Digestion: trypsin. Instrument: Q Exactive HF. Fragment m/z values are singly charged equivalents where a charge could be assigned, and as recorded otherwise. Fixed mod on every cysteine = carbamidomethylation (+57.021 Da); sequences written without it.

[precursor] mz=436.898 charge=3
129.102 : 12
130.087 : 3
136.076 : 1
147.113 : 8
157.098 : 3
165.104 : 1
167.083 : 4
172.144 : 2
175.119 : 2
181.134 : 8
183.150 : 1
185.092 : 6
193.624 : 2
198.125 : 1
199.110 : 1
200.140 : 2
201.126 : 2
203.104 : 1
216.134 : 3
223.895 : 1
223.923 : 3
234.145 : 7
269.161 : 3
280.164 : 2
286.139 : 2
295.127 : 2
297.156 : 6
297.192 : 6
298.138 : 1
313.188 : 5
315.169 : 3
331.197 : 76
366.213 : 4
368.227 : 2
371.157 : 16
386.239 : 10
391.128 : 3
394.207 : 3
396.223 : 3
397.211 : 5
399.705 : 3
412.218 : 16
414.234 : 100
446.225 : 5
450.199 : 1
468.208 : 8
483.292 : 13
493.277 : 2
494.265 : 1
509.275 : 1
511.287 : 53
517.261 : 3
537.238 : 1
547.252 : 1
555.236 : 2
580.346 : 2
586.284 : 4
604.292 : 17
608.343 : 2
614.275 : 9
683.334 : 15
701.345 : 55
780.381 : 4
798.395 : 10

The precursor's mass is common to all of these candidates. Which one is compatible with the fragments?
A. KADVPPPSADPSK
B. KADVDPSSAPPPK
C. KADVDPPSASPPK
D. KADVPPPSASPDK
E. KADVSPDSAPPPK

KADVPPPSADPSK, option A. Matched ions (b and y): 14 for A, 4 for B, 4 for C, 12 for D and 4 for E.

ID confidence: confident
Assignments: y1 (147.113), y2 (234.145), y3 (331.197), y4 (446.225), y5 (517.261), y6 (604.292), y7 (701.345), y8 (798.395), y8²⁺ (399.705), b2 (200.140), b3 (315.169), b4 (414.234), b5 (511.287), b6 (608.343), y1-H2O (129.102), y1-NH3 (130.087), y2-H2O (216.134), y3-H2O (313.188), y3-H2O²⁺ (157.098), y6-H2O (586.284), y7-H2O (683.334), y8-H2O (780.381), b3-H2O (297.156), b3-NH3 (298.138), b4-H2O (396.223), b4-NH3 (397.211), b4-NH3²⁺ (199.110), b5-H2O (493.277), b5-NH3 (494.265), a2 (172.144), a4 (386.239), a5 (483.292), a6 (580.346), internal-PS-H2O (167.083), internal-PS (185.092), internal-ADV (286.139), internal-PSAD (371.157), internal-PPSAD (468.208)